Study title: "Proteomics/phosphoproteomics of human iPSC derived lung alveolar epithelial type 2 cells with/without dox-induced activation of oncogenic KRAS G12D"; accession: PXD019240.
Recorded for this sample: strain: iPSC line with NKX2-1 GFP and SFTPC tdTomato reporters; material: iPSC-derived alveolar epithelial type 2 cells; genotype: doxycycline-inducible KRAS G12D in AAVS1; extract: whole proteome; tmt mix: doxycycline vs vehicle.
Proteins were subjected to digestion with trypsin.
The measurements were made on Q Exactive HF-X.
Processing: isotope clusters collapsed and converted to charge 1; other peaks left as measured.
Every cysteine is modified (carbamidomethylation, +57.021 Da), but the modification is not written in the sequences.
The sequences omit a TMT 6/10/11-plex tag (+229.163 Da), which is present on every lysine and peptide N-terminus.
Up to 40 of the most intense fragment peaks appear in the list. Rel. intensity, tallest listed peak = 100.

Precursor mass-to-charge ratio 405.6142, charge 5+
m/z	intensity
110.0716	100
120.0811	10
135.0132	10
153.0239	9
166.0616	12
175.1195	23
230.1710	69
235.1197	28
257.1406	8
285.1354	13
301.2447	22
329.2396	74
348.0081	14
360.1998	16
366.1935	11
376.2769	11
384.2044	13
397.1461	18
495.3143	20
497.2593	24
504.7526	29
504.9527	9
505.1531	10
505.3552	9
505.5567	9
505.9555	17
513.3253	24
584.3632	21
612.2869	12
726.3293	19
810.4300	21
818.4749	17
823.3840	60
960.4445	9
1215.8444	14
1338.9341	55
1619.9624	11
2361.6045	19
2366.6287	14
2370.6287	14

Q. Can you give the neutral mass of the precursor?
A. First m/z − 1.00728, then × 5: 2023.035 Da.

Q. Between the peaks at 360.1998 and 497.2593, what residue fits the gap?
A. They sit 137.0595 apart, and that matches histidine (H) (residue mass 137.0589).

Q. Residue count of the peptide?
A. It has 16 residues.

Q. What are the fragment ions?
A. 110.0716 (Imm-H); 120.0811 (Imm-F); 175.1195 (y(1)); 230.1710 (intact tag); 235.1197 (internal PH); 257.1406 (internal HF-CO); 285.1354 (internal HF); 301.2447 (a(1)); 329.2396 (b(1)); 360.1998 (y(3)); 384.2044 (internal HFV); 495.3143 (b(3)-H2O); 497.2593 (y(4)); 513.3253 (b(3)); 584.3632 (b(4)); 612.2869 (y(5)); 726.3293 (y(6)); 818.4749 (b(6)); 823.3840 (y(7)); 960.4445 (y(8))

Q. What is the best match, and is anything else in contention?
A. VPSAPHFVHPNDHANR, probability 99%

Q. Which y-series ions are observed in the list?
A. y1, y3, y4, y5, y6, y7 and y8.

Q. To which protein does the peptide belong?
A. Guanine nucleotide-binding protein-like 3-like protein (GNL3L, Q9NVN8), residues 40 to 55.

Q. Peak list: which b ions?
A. b1, b3, b4 and b6.